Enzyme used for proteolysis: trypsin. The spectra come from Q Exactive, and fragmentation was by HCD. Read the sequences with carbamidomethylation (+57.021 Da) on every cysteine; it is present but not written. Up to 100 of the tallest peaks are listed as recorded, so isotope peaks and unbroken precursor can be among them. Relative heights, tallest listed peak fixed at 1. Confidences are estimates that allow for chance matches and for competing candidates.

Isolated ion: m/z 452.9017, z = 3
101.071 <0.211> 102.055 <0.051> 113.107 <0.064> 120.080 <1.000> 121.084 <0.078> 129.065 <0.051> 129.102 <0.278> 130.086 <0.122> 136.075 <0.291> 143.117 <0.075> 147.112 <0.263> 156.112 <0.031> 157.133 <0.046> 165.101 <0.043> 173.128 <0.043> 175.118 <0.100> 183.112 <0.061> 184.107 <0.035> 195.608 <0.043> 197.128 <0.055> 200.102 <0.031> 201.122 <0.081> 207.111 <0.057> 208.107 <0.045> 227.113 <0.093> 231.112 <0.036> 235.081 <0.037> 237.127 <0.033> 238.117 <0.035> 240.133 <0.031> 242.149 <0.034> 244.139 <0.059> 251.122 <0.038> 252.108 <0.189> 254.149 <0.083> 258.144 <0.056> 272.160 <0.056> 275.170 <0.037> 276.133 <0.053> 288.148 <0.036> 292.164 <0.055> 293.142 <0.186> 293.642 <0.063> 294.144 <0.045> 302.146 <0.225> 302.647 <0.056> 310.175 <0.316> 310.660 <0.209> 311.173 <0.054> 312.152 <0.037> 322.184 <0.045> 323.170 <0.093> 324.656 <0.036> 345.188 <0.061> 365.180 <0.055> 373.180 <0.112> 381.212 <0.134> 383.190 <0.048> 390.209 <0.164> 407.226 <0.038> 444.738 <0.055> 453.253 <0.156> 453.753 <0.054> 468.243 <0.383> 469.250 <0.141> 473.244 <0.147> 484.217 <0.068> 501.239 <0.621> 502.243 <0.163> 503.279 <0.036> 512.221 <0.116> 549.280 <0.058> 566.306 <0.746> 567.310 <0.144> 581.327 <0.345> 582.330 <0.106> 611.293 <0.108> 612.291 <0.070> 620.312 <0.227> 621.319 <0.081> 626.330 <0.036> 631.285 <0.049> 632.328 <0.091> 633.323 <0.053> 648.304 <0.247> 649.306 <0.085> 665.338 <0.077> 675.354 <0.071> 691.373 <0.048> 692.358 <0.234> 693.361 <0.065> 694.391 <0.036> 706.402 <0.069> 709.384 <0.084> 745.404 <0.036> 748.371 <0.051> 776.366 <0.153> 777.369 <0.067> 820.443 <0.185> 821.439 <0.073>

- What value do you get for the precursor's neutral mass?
  The value is 1355.683 Da, the product of (m/z − 1.00728) and 3.

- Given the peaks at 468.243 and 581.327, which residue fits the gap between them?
  The separation is 113.084, consistent with leucine or isoleucine (L/I) at residue mass 113.084.

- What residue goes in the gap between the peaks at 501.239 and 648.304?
  The spacing of 147.065 matches phenylalanine (F), whose residue mass is 147.068.

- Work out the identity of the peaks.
  immonium Q at 101.071 | immonium E at 102.055 | immonium F at 120.080 | immonium F M+1 at 121.084 | y1-H2O at 129.102 | y1-NH3 at 130.086 | immonium Y at 136.075 | y1 at 147.112 | LS-CO internal at 173.128 | LS-H2O internal at 183.112 | LS internal at 201.122 | b2-NH3 at 227.113 | QL internal at 242.149 | b2 at 244.139 | b4++ at 251.122 | LSA-H2O internal at 254.149 | LSA internal at 272.160 | QF internal at 276.133 | y2-H2O at 292.164 | y2 at 310.175 | b5++ at 324.656 | a3 at 345.188 | b3 at 373.180 | y3 at 381.212 | y4 at 468.243 | y4 M+1 at 469.250 | a4 at 473.244 | b4-NH3 at 484.217 | b4 at 501.239 | b4 M+1 at 502.243 | y5 at 581.327 | y5 M+1 at 582.330 | a5 at 620.312 | a5 M+1 at 621.319 | y10-H2O++ at 626.330 | b5-NH3 at 631.285 | b5 at 648.304 | b5 M+1 at 649.306 | y6-H2O at 691.373 | y6-NH3 at 692.358 | y6-NH3 M+1 at 693.361 | y6 at 709.384 | a6 at 748.371 | b6 at 776.366 | b6 M+1 at 777.369

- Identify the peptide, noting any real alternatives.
  SREQFQLSAYK
Chance of being right: 99%